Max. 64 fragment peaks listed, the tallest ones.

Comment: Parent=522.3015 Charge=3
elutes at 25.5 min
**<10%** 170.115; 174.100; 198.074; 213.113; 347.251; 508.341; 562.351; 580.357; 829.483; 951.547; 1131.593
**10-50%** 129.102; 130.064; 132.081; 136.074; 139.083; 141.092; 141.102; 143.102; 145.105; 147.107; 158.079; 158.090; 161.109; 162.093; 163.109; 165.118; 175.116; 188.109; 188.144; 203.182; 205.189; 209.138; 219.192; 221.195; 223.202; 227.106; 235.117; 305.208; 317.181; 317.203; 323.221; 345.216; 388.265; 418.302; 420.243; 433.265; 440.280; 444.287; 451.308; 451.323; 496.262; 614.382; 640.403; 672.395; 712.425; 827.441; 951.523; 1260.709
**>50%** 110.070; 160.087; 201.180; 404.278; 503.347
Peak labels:
Imm-Y: 136.074
b3++: 345.216
y1+: 451.323
y5++: 496.262
y2+: 614.382
b3-NH3+: 672.395
b5+: 951.523
Candidate sequences:
  (+304.21)-RLDFDYK(+304.21) (fairly confident)
Mods: an iTRAQ 8-plex tag on the N-terminus and an iTRAQ 8-plex tag on K7; Theoretical neutral mass: 1563.8871 Da; Error: -2.8 ppm; Share of listed intensity explained: 11%; Precursor neutral mass: 1563.883 Da; Residues the ladder does not order: R1-L2, F4-D5

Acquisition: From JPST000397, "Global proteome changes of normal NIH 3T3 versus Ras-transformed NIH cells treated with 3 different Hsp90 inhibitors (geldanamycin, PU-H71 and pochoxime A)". Origin (species): Mus musculus. Sample conditions: material: cultured fibroblast cells; time: 24 h treatment; medium: DMEM with 10% fetal bovine serum; mixed in run: normal NIH-3T3 and Ras-transformed NIH-3T3 cells treated with vehicle (DMSO), geldanamycin, PU-H71 or pochoxime A. Protease: trypsin. Data acquired on TripleTOF 5600.